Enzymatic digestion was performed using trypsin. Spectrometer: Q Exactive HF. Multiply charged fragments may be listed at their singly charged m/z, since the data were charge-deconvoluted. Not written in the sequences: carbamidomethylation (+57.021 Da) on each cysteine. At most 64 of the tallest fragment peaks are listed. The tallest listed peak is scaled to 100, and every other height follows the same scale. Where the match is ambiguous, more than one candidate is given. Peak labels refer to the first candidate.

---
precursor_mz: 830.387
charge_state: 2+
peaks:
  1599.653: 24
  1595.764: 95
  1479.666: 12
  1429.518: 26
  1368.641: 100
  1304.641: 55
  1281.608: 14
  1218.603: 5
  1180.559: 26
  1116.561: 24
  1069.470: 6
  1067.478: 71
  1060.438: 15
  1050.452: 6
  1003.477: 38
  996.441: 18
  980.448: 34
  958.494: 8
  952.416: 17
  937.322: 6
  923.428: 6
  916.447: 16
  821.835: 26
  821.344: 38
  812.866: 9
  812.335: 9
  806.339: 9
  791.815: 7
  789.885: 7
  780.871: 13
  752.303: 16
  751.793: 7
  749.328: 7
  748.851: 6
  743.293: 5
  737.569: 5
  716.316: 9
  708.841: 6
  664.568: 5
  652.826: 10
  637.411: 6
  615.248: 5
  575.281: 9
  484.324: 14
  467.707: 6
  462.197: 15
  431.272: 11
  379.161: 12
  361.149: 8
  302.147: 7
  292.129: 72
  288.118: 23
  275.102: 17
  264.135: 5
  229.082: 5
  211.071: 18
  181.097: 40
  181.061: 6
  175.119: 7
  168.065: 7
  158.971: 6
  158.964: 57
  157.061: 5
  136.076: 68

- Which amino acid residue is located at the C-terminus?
  K, that is, lysine.

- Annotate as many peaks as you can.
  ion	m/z
y3	431.27
y7	923.43
y8	980.45
y9	1067.48
y10	1180.56
y11	1281.61
y12	1368.64
y13 2+	748.85
b2	292.13
b3	379.16
y8-CH4SO	916.45
y9-CH4SO	1003.48
y9-NH3	1050.45
y10-CH4SO	1116.56
y12-CH4SO	1304.64
y13-NH3	1479.67
b2-NH3	275.10
b3-H2O	361.15
b4-H2O	462.20
b5-H2O	575.28
a2	264.14
imm. Y	136.08

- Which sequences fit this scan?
  #1 YQSTLSGSM(+15.99)EEQRK (prob. 99%)

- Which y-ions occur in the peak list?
  y3, y7, y8, y9, y10, y11, y12 and y13.

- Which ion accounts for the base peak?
  The ion at m/z 1368.641 is y12, corresponding to the last 12 residues (STLSGSMEEQRK), charge 1+.

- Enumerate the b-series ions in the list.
  b2 and b3.

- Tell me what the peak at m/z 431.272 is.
  Identity of m/z 431.272: y3 - the last 3 residues (QRK), charge 1+.